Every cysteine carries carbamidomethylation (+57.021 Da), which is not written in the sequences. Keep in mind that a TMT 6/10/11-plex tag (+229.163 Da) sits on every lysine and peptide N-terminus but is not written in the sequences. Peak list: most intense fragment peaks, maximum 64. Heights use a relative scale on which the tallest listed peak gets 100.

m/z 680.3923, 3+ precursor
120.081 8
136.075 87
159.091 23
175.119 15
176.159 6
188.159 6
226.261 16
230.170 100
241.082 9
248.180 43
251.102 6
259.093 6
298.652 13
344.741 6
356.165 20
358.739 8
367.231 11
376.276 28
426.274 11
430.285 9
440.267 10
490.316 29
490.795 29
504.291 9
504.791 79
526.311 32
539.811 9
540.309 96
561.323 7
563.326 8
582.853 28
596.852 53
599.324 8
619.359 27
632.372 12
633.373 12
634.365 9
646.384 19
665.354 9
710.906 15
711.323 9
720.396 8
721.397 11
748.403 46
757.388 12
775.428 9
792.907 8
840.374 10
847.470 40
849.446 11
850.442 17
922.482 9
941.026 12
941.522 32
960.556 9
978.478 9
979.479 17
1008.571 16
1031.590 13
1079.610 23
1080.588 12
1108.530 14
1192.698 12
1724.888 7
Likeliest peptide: EKYEAIVEENK
Confidence: 99%
Formula: C83[13C]12H154N17[15N]3O28 | Monoisotopic mass: 2038.1555 Da | Intensity explained: 56% | Bond coverage: 9 of 10 | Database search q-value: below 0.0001 | Organism: Homo sapiens | Order not fixed by the main ion series: E1-K2
Annotation: Y immonium = 136.075, intact tag = 230.170, int. EE-H2O = 241.082, int. EE = 259.093, b2++ = 358.739, y1 = 376.276, b3++ = 440.267, y2 = 490.316, b4++ = 504.791, b5++ = 540.309, b6++ = 596.852, y3 = 619.359, b7++ = 646.384, b8++ = 710.906, y4 = 748.403, b9++ = 775.428, y5 = 847.470, y6 = 960.556, b4 = 1008.571, y7 = 1031.590, b5 = 1079.610, b6 = 1192.698

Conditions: The material is from Homo sapiens. Conditions of this sample: strain: SaOS-2; material: osteosarcoma cells; tmt mix: MST4 overexpression and empty vector control, three replicates each. Enzymatic digestion was performed using trypsin. Fragmentation by HCD; spectra measured on Orbitrap Fusion.